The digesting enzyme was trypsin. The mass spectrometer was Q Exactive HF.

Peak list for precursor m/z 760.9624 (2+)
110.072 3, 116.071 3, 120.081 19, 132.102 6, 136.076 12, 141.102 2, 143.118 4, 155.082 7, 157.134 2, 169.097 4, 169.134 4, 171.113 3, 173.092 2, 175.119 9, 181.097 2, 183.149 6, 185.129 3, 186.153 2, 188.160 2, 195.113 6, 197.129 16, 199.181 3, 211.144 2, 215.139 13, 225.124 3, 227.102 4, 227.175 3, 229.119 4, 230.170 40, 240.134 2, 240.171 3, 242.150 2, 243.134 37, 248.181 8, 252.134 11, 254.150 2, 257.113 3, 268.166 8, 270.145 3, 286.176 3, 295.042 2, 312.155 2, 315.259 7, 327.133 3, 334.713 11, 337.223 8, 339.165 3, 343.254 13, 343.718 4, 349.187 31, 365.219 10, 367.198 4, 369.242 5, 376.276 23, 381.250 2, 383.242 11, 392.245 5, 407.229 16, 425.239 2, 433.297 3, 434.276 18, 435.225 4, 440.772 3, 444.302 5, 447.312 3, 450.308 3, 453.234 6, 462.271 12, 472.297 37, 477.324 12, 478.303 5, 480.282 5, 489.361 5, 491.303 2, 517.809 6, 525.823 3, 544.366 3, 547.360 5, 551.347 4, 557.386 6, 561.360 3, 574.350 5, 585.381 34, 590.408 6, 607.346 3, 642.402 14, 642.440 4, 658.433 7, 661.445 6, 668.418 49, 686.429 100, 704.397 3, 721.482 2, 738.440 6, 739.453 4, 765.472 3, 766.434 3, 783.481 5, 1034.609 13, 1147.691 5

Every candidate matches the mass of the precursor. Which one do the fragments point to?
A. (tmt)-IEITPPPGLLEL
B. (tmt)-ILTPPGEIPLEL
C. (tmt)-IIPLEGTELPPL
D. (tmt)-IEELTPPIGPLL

Selected: A, (tmt)-IEITPPPGLLEL.

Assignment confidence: high
Peaks accounted for: 132.102 = y1, 230.170 = whole tag, 243.134 = y2-H2O, 252.134 = internal PPG, 268.166 = internal PGL, 315.259 = a1, 343.254 = b1, 349.187 = internal PPPG, 365.219 = internal PPGL, 381.250 = internal PGLL, 444.302 = a2, 462.271 = internal PPPGL, 472.297 = b2, 478.303 = internal PPGLL, 557.386 = a3, 585.381 = b3, 607.346 = internal PPGLLE, 658.433 = a4, 668.418 = b4-H2O, 686.429 = b4, 738.440 = y7, 765.472 = b5-H2O, 783.481 = b5, 1034.609 = b8, 1147.691 = b9